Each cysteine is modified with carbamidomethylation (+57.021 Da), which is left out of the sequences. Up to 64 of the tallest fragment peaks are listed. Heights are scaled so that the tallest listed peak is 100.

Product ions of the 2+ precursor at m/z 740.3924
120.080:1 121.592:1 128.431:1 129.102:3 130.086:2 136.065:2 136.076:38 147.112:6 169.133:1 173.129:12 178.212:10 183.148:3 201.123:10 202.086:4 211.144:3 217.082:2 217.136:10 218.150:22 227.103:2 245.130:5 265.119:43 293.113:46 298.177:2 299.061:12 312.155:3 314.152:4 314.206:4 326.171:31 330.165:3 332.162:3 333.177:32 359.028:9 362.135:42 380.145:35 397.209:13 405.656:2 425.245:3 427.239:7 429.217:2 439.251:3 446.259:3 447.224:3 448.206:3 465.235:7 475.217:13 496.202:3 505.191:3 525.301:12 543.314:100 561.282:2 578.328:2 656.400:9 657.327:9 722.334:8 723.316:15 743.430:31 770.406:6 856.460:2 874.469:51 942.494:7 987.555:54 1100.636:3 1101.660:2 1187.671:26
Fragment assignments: 147.112 = y1, 218.150 = y2, 333.177 = y3, 446.259 = y4, 543.314 = y5, 656.400 = y6, 743.430 = y7, 874.469 = y8, 987.555 = y9, 1100.636 = y10, 1187.671 = y11, 293.113 = b2, 380.145 = b3, 129.102 = y1-H2O, 130.086 = y1-NH3, 201.123 = y2-NH3, 856.460 = y8-H2O, 362.135 = b3-H2O, 475.217 = b4-H2O, 265.119 = a2, 183.148 = LP-CO internal, 211.144 = LP internal, 217.082 = ES internal, 217.136 = LM-CO internal, 245.130 = LM internal, 298.177 = SLP internal, 312.155 = ESI-H2O internal, 314.152 = LMS-H2O internal, 314.206 = SIL internal, 326.171 = PLN(deam) internal, 330.165 = ESI internal, 332.162 = LMS internal, 397.209 = PLN(deam)A internal, 429.217 = MSLP internal, 136.076 = Y immonium
Peptide matches:
#1 YESILMSLPLN(deam)AK	secure
Precursor mass error: +0.8 ppm
Neutral mass: 1478.770 Da

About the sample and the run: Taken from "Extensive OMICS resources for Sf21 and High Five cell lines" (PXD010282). The study's record names Spodoptera frugiperda and Trichoplusia ni. Conditions of this sample: strain: High Five; material: cells; extract: tryptic peptides, high pH reversed-phase prefractionated; method: MaxQuant Andromeda peak list, HCD FTMS. Protease used: trypsin. Note that fragments of known charge are reported as if singly charged.